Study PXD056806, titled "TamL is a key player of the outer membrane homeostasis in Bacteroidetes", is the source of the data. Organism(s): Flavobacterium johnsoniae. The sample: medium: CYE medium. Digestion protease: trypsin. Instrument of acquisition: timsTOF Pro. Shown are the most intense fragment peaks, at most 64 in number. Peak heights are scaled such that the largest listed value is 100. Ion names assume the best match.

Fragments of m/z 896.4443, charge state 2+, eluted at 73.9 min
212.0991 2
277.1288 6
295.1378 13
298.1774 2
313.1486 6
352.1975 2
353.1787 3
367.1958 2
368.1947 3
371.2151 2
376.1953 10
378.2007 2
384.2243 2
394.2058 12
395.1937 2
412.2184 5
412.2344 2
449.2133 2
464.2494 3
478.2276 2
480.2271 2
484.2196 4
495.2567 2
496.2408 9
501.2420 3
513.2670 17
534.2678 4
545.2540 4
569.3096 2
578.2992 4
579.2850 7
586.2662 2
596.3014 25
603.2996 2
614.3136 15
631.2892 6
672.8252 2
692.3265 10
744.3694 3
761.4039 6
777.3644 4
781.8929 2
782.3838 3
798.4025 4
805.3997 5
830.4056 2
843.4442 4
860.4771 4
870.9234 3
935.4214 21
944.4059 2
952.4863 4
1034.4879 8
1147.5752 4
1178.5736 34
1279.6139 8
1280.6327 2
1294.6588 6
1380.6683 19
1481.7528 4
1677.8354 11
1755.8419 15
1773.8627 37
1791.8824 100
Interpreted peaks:
| m/z | ion |
|---|---|
| 545.2540 | y_5 |
| 692.3265 | y_6 +F |
| 805.3997 | y_7 +L |
| 952.4863 | y_8 +F |
| 1178.5736 | y_10 +PE |
| 1279.6139 | y_11 +T |
| 1380.6683 | y_12 +T |
| 1677.8354 | y_15 +PTV |
| 212.0991 | b_2 +NP |
| 313.1486 | b_3 +T |
| 412.2184 | b_4 +V |
| 513.2670 | b_5 +T |
| 614.3136 | b_6 +T |
| 781.8929 | y_14-H2O++ |
| 782.3838 | y_14-NH3++ |
| 830.4056 | y_15-H2O++ |
| 295.1378 | b_3-H2O |
| 394.2058 | b_4-H2O |
| 395.1937 | b_4-NH3 |
| 495.2567 | b_5-H2O |
| 496.2408 | b_5-NH3 |
| 596.3014 | b_6-H2O |
| 384.2243 | a_4 |
| 1791.8824 | prec |
| 298.1774 | internal PTV |
Peptide call: NPTVTTPEFLFTN[Ammonia-loss]AEK 0.70